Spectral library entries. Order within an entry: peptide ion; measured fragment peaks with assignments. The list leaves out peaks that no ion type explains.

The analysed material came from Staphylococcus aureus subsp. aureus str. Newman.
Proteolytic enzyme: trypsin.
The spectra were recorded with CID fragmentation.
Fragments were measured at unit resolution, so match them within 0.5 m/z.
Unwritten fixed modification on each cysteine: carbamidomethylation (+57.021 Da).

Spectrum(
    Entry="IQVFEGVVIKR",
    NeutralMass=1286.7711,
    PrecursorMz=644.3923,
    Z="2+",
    ions={
    225.10: (5, "b2-NH3"),
    242.13: (23, "b2"),
    303.14: (5, "y2"),
    341.19: (15, "b3"),
    416.32: (11, "y3"),
    488.36: (6, "b4"),
    515.34: (22, "y4"),
    523.88: (42, "y9^2"),
    599.44: (4, "b5-H2O"),
    614.49: (11, "y5"),
    617.29: (7, "b5"),
    671.53: (51, "y6"),
    773.48: (5, "b7"),
    800.57: (45, "y7"),
    872.60: (5, "b8"),
    947.63: (83, "y8"),
    948.52: (10, "y8+i"),
    1046.72: (100, "y9"),
    1047.64: (34, "y9+i")
}
)
Reliability: near certain

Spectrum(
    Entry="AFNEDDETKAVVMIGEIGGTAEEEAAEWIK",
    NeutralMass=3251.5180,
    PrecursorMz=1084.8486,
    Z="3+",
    ions={
    575.40: (21, "y4"),
    846.58: (10, "y7"),
    875.60: (20, "b16^2"),
    960.41: (15, "b18^2"),
    975.61: (10, "y8"),
    1104.70: (17, "y9"),
    1139.56: (14, "b22^2"),
    1175.71: (18, "y10"),
    1220.60: (10, "b11"),
    1259.84: (14, "b24-H2O^2"),
    1276.71: (25, "y11"),
    1319.70: (22, "b12"),
    1330.91: (33, "b26-H2O^2"),
    1339.96: (61, "b26^2"),
    1372.73: (36, "y13-H2O"),
    1390.76: (37, "y13"),
    1404.34: (83, "b27^2"),
    1450.74: (15, "b13"),
    1460.77: (10, "y27^2"),
    1554.03: (100, "b29^2"),
    1563.86: (29, "b14"),
    1689.86: (13, "y16")
}
)
Reliability: near certain